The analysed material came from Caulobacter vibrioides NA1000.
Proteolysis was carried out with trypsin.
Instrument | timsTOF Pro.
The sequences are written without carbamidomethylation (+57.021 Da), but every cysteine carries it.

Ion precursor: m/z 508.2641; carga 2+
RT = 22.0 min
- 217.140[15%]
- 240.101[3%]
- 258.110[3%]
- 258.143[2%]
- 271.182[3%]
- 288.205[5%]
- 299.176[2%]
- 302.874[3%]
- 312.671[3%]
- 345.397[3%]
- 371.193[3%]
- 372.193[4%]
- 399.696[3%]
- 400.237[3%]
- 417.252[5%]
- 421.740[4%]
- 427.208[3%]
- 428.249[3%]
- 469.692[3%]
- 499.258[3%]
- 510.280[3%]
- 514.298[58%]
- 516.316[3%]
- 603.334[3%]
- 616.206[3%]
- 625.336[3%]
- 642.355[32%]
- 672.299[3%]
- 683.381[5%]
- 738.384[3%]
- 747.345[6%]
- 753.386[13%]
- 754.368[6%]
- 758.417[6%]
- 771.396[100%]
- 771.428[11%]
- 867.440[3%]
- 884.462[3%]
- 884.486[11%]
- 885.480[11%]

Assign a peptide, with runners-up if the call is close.
MIEQPELR - firm

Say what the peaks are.
288.205 (y2) | 417.252 (y3) | 514.298 (y4) | 642.355 (y5) | 771.396 (y6) | 884.486 (y7) | 625.336 (y5-17) | 312.671 (y5-18^2) | 753.386 (y6-18) | 754.368 (y6-17) | 867.440 (y7-17) | 217.140 (a2) | 499.258 (precursor-18^2) | 258.110 (int EQ) | 371.193 (int IEQ)

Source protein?
Serine palmitoyltransferase (spt, A0A0H3C7E9), residues 291 to 298.

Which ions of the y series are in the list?
y2, y3, y4, y5, y6 and y7.

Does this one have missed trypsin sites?
No.

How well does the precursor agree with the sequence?
By calculation the m/z is 508.2657, which means an error of -3.1 ppm.